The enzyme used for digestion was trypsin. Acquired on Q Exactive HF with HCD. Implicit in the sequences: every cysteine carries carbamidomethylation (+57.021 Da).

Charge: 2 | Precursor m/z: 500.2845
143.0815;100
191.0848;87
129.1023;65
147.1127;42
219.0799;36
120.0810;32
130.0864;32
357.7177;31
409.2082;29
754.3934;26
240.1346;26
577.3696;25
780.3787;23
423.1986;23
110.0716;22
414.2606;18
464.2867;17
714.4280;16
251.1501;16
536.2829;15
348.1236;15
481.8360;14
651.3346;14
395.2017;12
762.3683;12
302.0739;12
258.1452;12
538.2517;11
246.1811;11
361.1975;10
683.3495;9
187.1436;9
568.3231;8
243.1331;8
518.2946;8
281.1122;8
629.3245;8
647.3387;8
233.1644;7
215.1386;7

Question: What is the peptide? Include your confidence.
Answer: GDIHIFAVK (99%)

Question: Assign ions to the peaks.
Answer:
mz,ion
110.0716,imm. H
120.0810,imm. F
129.1023,y(1)-H2O
130.0864,y(1)-NH3
147.1127,y(1)
246.1811,y(2)
258.1452,a(3)
357.7177,y(6)(2+)
395.2017,a(4)
414.2606,y(7)(2+)
423.1986,b(4)
464.2867,y(4)
536.2829,b(5)
577.3696,y(5)
683.3495,b(6)
714.4280,y(6)
754.3934,b(7)

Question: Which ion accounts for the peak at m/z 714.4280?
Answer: The peak at m/z 714.4280 is y(6): the last 6 residues (HIFAVK), charge 1+.

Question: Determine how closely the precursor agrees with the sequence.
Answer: Theoretical m/z = 500.2847, thus error = -0.5 ppm.

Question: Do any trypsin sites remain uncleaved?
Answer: None.